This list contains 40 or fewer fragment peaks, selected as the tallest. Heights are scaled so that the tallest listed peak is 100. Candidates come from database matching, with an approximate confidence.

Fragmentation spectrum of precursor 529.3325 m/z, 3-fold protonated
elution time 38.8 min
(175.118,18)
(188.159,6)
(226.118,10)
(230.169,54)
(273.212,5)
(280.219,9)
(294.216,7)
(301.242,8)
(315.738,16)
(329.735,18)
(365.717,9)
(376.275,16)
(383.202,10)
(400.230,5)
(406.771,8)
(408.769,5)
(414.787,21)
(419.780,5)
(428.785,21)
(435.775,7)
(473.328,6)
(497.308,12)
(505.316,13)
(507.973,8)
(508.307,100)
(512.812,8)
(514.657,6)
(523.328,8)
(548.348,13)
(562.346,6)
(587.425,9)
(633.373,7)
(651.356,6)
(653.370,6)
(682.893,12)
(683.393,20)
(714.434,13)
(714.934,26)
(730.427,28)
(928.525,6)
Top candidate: [TMT6plex]-K[TMT6plex]APTPQEK[TMT6plex] (confidence 99%)
PTMs: a TMT 6/10/11-plex tag on the N-terminus, a TMT 6/10/11-plex tag on K1 and a TMT 6/10/11-plex tag on K8
Elemental formula: C63[13C]12H127N14[15N]3O19
Monoisotopic mass: 1584.9808 Da
Mass error: -3.2 ppm
Share of listed intensity explained: 35%
Bonds covered: 6 of 7
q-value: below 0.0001
Protein's organism: Mus musculus
Neutral mass: 1584.976 Da
Assigned peaks:
(175.118,18) n/a
(188.159,6) n/a
(226.118,10) n/a
(230.169,54) tag ion
(273.212,5) n/a
(280.219,9) n/a
(294.216,7) b1^2
(301.242,8) n/a
(315.738,16) n/a
(329.735,18) b2^2
(365.717,9) y4^2
(376.275,16) y1
(383.202,10) n/a
(400.230,5) n/a
(406.771,8) n/a
(408.769,5) n/a
(414.787,21) n/a
(419.780,5) b4-H2O^2
(428.785,21) b4^2
(435.775,7) n/a
(473.328,6) n/a
(497.308,12) n/a
(505.316,13) y2
(507.973,8) n/a
(508.307,100) n/a
(512.812,8) n/a
(514.657,6) n/a
(523.328,8) precursor-H2O^3
(548.348,13) n/a
(562.346,6) n/a
(587.425,9) b1
(633.373,7) y3
(651.356,6) n/a
(653.370,6) n/a
(682.893,12) n/a
(683.393,20) n/a
(714.434,13) n/a
(714.934,26) n/a
(730.427,28) y4
(928.525,6) y6

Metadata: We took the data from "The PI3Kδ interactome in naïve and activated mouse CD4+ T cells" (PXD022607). The sample under study is from Mus musculus. Conditions of this sample: material: CD4+ T cell blasts; extract: streptavidin affinity purification; mixed: p110δ-AviTag vs control pull-down, unstimulated vs TCR-stimulated. Digest: trypsin. Tandem mass spectra were obtained on Q Exactive Plus by means of HCD fragmentation.